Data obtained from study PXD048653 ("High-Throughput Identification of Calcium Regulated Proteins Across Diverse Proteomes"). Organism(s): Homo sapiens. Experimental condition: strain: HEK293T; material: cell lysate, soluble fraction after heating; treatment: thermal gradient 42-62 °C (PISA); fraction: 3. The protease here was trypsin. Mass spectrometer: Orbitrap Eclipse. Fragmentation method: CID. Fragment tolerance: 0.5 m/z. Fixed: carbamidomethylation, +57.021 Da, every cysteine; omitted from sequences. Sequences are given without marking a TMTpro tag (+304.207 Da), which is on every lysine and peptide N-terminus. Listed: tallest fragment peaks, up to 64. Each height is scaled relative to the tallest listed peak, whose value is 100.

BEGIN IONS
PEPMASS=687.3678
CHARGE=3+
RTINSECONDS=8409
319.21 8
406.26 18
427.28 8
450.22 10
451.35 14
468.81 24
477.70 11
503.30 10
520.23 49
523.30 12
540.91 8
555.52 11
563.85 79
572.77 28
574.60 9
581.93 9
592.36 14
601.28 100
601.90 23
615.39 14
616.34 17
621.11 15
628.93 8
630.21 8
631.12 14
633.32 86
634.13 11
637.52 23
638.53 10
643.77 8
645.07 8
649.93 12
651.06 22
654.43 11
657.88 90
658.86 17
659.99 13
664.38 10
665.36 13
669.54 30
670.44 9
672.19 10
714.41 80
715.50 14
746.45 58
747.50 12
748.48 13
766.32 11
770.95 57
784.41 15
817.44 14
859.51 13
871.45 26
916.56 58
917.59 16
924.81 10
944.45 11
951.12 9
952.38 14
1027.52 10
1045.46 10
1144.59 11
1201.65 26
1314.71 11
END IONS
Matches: {"FGQFCTVGILINSGSR": "99%"}
Modified residues: only the fixed ones
Chemical formula: C85[13C]7H147N23[15N]2O26S
Calculated monoisotopic mass: 2059.0845 Da
Error: -1.4 ppm
Observed mass: 2059.082 Da
Stretches of unproven order: F1-Q3, G14-R16
Peak assignments:
319.21	y3+
406.26	y4+
520.23	y5+
633.32	y6+
746.45	y7+
859.51	y8+
916.56	y9+
637.52	b3+
784.41	b4+
944.45	b5+
1045.46	b6+
1144.59	b7+
1201.65	b8+
601.28	b8++
1314.71	b9+
657.88	b9++
714.41	b10++
770.95	b11++
871.45	b13++
503.30	y5-NH3+
615.39	y6-H2O+
616.34	y6-NH3+
1027.52	b6-H2O+
592.36	b8-H2O++
634.13	y6+ isotope
638.53	b3+ isotope
747.50	y7+ isotope
917.59	y9+ isotope